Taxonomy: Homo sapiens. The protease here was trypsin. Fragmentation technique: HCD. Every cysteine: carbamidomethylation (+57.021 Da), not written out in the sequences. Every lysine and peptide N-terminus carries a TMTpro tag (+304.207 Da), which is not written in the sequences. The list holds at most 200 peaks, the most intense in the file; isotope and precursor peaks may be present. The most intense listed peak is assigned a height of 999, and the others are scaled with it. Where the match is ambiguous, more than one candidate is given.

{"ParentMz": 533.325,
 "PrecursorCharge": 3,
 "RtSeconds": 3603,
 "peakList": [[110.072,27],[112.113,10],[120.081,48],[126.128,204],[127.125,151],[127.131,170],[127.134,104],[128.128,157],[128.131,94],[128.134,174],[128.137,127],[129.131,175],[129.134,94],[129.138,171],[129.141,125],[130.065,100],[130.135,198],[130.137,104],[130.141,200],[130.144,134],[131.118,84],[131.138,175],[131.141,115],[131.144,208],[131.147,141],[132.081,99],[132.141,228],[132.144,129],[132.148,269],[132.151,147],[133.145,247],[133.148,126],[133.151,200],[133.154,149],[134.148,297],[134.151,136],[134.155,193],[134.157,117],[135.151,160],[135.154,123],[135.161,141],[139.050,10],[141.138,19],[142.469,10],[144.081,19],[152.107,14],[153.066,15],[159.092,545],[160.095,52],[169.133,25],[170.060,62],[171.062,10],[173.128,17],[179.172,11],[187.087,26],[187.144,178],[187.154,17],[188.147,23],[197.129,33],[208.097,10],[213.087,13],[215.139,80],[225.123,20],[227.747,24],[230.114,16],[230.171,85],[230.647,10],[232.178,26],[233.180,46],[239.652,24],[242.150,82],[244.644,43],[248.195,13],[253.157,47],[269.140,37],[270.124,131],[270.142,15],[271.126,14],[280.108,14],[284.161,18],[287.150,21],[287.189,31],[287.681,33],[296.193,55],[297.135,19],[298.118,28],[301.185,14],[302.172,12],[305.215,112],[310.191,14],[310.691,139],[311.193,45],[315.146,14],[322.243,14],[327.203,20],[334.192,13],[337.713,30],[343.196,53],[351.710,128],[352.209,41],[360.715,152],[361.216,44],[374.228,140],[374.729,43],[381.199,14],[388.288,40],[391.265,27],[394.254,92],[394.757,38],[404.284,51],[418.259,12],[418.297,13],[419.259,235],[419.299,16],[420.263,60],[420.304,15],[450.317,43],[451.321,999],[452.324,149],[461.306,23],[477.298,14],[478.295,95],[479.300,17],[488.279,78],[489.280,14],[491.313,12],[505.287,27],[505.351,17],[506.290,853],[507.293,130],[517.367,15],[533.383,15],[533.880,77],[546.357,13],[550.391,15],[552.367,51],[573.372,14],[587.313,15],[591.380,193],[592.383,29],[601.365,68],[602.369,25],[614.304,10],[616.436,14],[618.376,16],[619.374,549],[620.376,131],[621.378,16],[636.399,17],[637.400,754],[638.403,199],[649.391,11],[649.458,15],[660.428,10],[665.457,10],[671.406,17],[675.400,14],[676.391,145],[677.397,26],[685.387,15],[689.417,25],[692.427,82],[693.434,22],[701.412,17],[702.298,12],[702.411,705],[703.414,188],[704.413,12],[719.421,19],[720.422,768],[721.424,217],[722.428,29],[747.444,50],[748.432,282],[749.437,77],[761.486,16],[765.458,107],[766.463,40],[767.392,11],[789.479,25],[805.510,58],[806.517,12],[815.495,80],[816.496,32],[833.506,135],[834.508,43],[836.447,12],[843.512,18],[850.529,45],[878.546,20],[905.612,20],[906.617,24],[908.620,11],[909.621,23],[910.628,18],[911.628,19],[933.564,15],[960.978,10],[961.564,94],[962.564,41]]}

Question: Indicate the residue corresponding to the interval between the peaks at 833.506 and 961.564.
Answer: The gap equals 128.058 and corresponds to glutamine (Q), which has a residue mass of 128.059.

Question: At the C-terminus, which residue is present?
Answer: It is lysine (K).

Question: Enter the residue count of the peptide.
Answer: 8 amino acid residues.

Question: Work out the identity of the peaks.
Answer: 126.128 reporter, 127.125 reporter, 127.131 reporter, 127.134 reporter, 128.128 reporter, 128.131 reporter, 128.134 reporter, 128.137 reporter, 129.131 reporter, 129.134 reporter, 129.138 reporter, 129.141 reporter, 130.135 reporter, 130.137 reporter, 130.141 reporter, 130.144 reporter, 131.138 reporter, 131.141 reporter, 131.144 reporter, 131.147 reporter, 132.141 reporter, 132.144 reporter, 132.148 reporter, 132.151 reporter, 133.145 reporter, 133.148 reporter, 133.151 reporter, 133.154 reporter, 134.148 reporter, 134.151 reporter, 134.155 reporter, 134.157 reporter, 135.151 reporter, 135.154 reporter, 135.161 reporter, 159.092 immonium W, 160.095 immonium W M+1, 187.144 internal LT-CO, 188.147 internal LT-CO M+1, 197.129 internal LT-H2O, 215.139 internal LT, 242.150 internal LQ, 284.161 internal SLT-H2O, 287.150 internal QW-CO, 302.172 internal SLT, 305.215 intact tag, 310.691 y2-NH3(2+), 311.193 y2-NH3(2+) M+1, 315.146 internal QW, 327.203 y5(3+), 343.196 internal TLQ, 391.265 a1, 419.259 b1, 420.263 b1 M+1, 451.321 y1, 452.324 y1 M+1, 478.295 a2, 479.300 a2 M+1, 488.279 b2-H2O, 489.280 b2-H2O M+1, 506.290 b2, 507.293 b2 M+1, 591.380 a3, 592.383 a3 M+1, 601.365 b3-H2O, 602.369 b3-H2O M+1, 619.374 b3, 620.376 b3 M+1, 621.378 b3 M+2, 637.400 y2, 638.403 y2 M+1, 692.427 a4, 693.434 a4 M+1, 702.411 b4-H2O, 703.414 b4-H2O M+1, 704.413 b4-H2O M+2, 720.422 b4, 721.424 b4 M+1, 722.428 b4 M+2, 747.444 y3-H2O, 748.432 y3-NH3, 749.437 y3-NH3 M+1, 765.458 y3, 766.463 y3 M+1, 805.510 a5, 806.517 a5 M+1, 815.495 b5-H2O, 816.496 b5-H2O M+1, 833.506 b5, 834.508 b5 M+1, 878.546 y4, 933.564 a6, 961.564 b6, 962.564 b6 M+1

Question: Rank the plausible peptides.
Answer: NSLTLQWK
P(correct): 99%